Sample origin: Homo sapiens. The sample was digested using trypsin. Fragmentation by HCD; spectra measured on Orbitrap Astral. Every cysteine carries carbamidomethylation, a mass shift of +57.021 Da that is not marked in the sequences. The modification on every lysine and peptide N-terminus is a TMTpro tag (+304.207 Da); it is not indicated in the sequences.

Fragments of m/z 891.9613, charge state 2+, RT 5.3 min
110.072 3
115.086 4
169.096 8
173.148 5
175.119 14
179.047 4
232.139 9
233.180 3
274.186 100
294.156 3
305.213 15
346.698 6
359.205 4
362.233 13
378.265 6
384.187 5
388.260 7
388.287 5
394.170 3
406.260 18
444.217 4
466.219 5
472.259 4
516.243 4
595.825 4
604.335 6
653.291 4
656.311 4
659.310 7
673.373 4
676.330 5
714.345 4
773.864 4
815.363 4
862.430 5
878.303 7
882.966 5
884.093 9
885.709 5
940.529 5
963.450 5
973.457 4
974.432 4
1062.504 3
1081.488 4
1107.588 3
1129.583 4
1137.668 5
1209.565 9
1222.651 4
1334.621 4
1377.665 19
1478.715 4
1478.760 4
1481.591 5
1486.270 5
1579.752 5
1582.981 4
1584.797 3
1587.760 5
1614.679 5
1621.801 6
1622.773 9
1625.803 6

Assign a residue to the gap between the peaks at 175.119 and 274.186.
The gap equals 99.067 and corresponds to valine (V), which has a residue mass of 99.068.

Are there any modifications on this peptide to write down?
No, none to report.

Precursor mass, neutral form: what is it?
Take the m/z, subtract 1.00728, multiply what remains by 2, and you get 1781.908 Da.

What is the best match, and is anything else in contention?
TPAFAESVTEGDVR (prob. 99%)

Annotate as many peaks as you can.
175.119 is y1; 274.186 is y2; 676.330 is y6; 862.430 is y8; 1062.504 is y10; 1209.565 is y11; 1377.665 is y13; 406.260 is b1; 1107.588 is b8; 659.310 is y6-17; 973.457 is y9-18; 974.432 is y9-17; 378.265 is a1; 882.966 is prec-18^2; 169.096 is int(PA); 516.243 is int(PAFAE); 305.213 is intact tag